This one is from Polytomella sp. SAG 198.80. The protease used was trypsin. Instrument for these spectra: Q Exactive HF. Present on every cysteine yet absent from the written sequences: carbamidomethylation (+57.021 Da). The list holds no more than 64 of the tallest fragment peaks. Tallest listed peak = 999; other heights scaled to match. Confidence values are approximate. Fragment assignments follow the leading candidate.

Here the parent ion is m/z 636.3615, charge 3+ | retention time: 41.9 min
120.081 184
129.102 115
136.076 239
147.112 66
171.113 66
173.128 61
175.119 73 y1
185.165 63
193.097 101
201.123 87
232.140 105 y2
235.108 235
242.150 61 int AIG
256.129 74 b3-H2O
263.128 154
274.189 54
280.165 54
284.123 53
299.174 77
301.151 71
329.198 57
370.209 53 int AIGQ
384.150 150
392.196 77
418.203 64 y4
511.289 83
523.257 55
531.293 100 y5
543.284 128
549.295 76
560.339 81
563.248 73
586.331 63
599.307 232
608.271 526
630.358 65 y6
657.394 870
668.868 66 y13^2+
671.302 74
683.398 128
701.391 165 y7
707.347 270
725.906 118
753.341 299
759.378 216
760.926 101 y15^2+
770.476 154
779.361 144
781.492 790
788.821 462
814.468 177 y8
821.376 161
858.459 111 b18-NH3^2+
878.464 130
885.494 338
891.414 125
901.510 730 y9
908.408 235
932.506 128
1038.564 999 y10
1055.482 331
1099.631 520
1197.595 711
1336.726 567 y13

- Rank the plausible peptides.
  VSSIAIGQIHSLAVLADGR
Confidence in the match: confident, 99%

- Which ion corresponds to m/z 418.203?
  m/z 418.203 corresponds to y4, i.e. the last 4 residues (ADGR), charge 1+.

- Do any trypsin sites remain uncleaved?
  No site was missed.

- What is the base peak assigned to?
  mz=1038.564; ion=y10; description=the last 10 residues (HSLAVLADGR), charge 1+

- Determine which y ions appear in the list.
  y1, y2, y4, y5, y6, y7, y8, y9, y10, y13 and y15.